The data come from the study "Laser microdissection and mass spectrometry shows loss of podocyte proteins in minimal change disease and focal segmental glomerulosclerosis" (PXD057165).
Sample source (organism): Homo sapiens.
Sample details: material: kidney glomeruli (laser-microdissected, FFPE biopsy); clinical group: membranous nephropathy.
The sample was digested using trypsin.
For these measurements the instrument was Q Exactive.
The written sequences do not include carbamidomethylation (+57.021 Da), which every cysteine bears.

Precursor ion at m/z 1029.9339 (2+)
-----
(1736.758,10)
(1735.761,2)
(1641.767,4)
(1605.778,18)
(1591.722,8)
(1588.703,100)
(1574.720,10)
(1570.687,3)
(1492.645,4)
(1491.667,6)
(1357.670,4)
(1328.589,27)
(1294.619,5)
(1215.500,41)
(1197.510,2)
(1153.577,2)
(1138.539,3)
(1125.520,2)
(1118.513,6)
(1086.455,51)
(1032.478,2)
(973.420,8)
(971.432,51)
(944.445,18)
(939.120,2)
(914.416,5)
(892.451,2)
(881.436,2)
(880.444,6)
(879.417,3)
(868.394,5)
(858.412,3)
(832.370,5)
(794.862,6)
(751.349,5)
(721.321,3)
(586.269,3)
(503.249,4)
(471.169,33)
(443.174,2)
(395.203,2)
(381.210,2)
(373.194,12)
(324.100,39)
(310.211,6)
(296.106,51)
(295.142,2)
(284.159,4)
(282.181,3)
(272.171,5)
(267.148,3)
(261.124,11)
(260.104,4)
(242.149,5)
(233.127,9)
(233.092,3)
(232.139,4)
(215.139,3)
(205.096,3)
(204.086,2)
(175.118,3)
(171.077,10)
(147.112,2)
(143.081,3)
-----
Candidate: CYFPYLEN(+0.98)GYNQNYGR (prob. 0.99)
Mods: deamidation on N8; Backbone bonds with an ion: 12 of 15
Annotated peaks:
- y13, 1588.703
- a2, 296.106
- y8, 971.432
- y9, 1086.455
- y10, 1215.500
- b2, 324.100
- b3, 471.169
- y11, 1328.589
- PY internal, 261.124
- PY-CO internal, 233.127
- b7, 973.420
- y12, 1491.667
- y13 2+, 794.862
- y14 2+, 868.394
- y6, 751.349
- y7, 914.416
- y2, 232.139
- PYLE internal, 503.249
- y13-H2O, 1570.687
- y1, 175.118
- y10-H2O, 1197.510
- y3, 395.203
- y14, 1735.761
- a3, 443.174